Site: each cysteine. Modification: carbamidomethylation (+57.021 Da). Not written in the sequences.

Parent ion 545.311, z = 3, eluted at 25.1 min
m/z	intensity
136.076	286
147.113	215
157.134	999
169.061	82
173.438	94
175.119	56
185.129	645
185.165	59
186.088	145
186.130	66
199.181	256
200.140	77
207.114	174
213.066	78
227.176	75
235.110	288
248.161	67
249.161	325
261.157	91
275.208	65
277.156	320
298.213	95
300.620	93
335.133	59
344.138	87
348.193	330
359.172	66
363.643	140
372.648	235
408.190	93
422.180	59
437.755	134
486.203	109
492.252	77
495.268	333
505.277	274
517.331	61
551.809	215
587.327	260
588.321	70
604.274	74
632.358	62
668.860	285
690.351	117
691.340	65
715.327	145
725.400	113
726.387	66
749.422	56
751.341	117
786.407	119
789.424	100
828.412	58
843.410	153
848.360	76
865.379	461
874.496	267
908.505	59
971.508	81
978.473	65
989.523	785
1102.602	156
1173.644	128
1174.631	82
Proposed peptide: ALLYAIN[Deamidated]GGKDELKK [0.50] or ALLYAIN[Deamidated]GGKDEIKK [0.50]
Precursor neutral mass: 1632.911 Da
Peak labels (best match): 136.076: immonium Y | 147.113: y1 | 157.134: a2 | 185.129: b2 | 199.181: internal LL-CO | 207.114: internal YA-CO | 227.176: internal LL | 235.110: internal YA | 249.161: internal LY-CO | 275.208: y2 | 277.156: internal LY | 298.213: b3 | 348.193: internal LYA | 437.755: y8(2+) | 495.268: y9(2+) | 517.331: y4 | 551.809: y10(2+) | 587.327: y11(2+) | 632.358: y5 | 668.860: y12(2+) | 725.400: y13(2+) | 874.496: y8 | 971.508: y9-H2O | 989.523: y9 | 1102.602: y10 | 1173.644: y11

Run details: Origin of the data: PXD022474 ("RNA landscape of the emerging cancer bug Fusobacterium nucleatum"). The specimen is from Fusobacterium nucleatum subsp. nucleatum ATCC 23726. Experimental condition: strain: ATCC 23726. Digestion: trypsin. For these measurements the instrument was Orbitrap Fusion and fragmentation was done by HCD.